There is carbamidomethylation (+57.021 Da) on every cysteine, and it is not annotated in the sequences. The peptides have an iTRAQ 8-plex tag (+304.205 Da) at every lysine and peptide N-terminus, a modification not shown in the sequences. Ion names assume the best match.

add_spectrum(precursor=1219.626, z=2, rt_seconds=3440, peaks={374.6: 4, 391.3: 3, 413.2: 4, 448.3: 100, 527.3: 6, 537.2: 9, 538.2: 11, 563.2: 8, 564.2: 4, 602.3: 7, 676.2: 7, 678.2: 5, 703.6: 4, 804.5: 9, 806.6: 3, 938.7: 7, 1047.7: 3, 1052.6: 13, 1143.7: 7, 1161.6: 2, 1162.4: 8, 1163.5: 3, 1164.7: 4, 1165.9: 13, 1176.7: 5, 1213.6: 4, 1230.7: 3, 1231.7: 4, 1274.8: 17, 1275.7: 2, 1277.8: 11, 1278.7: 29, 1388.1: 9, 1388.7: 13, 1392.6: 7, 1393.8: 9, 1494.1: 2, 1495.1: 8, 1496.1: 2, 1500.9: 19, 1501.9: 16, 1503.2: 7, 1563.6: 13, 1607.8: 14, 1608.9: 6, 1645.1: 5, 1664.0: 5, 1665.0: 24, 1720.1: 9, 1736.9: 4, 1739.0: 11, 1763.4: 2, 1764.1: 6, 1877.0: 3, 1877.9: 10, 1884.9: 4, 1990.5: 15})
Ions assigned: y4 (448.3), y5 +D (563.2), y6 +I (676.2), y8 +YV (938.7), y10 +LI (1164.7), y11 +I (1277.8), y14 +NTD (1607.8), y14++ (804.5), y15 +E (1736.9), b7 (1161.6), b8 +I (1274.8), b9 +L (1388.1), b10 +I (1500.9), b11 +Y (1664.0), y15-NH3 (1720.1), b2-H2O (537.2), b7-H2O (1143.7), a2 (527.3), y5 isotope (564.2), b8 isotope (1275.7), b10 isotope (1501.9), y14 isotope (1608.9)
Putative peptide: SYFENTDILIYVIDSADR (0.99)
Formula: C103[13C]7H168N25[15N]O36
Share of listed intensity explained: 51%
Cleavages seen: 10 of 17
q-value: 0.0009
Protein: ADP-ribosylation factor-like protein 3 (Arl3, P37996)
Protein positions: 80-97
Residues whose order the peaks leave open: S1-F3, N5-D7, S15-R18

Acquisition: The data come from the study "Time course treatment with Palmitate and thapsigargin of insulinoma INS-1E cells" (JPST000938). The sample originates from Rattus rattus. Experimental condition: material: INS-1E insulinoma cells; strain: INS-1E. Proteolytic enzyme: trypsin. These are CID spectra acquired on LTQ Orbitrap Velos. Fragment masses are of low resolution, good to about 0.5 m/z.